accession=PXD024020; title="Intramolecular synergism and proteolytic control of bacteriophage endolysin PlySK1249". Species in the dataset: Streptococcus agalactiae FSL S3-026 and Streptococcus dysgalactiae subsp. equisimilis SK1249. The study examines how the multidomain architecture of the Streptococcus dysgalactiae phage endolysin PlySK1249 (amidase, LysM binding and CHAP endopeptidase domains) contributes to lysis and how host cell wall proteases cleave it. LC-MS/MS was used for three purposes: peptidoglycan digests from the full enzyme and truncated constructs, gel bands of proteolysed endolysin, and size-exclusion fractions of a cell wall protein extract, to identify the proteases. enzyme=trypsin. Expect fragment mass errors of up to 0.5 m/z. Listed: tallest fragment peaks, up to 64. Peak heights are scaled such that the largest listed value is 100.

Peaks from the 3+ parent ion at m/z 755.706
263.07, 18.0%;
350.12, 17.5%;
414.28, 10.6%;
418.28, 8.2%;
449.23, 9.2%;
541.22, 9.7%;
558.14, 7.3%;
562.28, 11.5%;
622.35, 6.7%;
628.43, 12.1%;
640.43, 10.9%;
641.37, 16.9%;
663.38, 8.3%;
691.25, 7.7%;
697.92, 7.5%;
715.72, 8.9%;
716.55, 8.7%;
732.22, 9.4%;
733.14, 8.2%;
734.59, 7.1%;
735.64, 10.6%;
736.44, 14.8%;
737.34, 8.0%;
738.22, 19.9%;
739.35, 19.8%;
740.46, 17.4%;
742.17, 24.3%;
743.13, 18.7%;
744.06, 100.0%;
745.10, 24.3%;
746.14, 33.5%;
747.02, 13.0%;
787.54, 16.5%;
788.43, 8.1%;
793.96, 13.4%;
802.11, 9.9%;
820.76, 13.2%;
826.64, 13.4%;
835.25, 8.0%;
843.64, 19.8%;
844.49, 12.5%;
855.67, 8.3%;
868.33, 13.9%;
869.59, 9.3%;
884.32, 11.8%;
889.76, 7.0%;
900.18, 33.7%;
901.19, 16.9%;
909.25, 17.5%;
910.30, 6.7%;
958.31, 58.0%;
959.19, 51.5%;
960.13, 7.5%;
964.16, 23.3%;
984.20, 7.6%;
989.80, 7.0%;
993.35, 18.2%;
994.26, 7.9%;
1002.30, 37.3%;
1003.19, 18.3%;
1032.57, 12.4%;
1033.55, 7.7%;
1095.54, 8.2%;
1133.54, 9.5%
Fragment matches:
y_2 +PM[Oxidation]	263.07
y_3 +S	350.12
y_4 +V	449.23
y_5 +I	562.28
y_6 +T	663.38
y_8 +AT	835.25
b_4	414.28
b_6 +TI	628.43
b_10	1032.57
b_11 +T	1133.54
b_14²⁺ +PEA	715.72
b_16²⁺ +AT	802.11
b_18²⁺ +TI	909.25
b_19²⁺ +V	958.31
b_20²⁺ +S	1002.30
b_9-NH3	884.32
b_18-H2O²⁺	900.18
b_10 iso1	1033.55
Best hit: VSLNTISEGMTPEAATTIVSPM[Oxidation]
Probability: 0.98
Molecular formula: C95H161N23O36S2
Theoretical neutral mass: 2264.0916 Da
Intensity explained: 30%
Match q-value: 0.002
Neutral mass: 2264.096 Da
Specificity: one end was not made by the enzyme